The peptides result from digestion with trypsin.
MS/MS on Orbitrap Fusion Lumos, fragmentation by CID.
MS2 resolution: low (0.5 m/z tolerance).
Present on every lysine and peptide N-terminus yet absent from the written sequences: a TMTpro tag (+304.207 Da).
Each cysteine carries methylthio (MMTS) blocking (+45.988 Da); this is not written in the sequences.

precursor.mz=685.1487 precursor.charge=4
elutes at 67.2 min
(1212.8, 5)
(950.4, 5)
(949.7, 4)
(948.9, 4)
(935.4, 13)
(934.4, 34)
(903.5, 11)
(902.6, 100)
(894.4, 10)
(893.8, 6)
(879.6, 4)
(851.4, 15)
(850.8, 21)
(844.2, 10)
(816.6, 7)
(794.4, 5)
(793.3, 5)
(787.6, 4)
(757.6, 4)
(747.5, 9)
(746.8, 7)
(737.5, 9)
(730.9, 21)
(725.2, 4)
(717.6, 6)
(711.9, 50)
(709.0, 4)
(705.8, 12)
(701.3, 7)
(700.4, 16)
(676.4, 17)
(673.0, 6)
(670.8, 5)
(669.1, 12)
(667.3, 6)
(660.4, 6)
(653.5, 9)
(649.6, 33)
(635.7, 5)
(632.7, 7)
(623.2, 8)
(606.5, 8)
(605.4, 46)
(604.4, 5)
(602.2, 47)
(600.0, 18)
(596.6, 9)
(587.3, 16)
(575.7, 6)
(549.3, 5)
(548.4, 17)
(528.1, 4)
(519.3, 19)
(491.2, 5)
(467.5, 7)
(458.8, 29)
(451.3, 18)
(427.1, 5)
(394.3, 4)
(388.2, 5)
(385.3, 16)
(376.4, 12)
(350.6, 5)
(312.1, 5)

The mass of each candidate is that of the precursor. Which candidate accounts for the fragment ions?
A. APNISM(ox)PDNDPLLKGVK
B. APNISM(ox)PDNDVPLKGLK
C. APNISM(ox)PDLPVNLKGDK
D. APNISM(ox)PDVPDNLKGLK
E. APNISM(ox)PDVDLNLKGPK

Candidate E.

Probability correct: 0.99
Peak labels:
y1 +K	451.3
y2 +P	548.4
y3 +G	605.4
y4^2+ +K	519.3
y11^2+	902.6
y11^3+	602.2
b3 +APN	587.3
b4 +I	700.4
b6 +SM(ox)	934.4
b9^2+ +PDV	623.2
b11^2+ +DL	737.5
b12^2+ +N	794.4
b13^2+ +L	850.8
y2 iso1	549.3
y3 iso1	606.5
b4 iso1	701.3
b6 iso1	935.4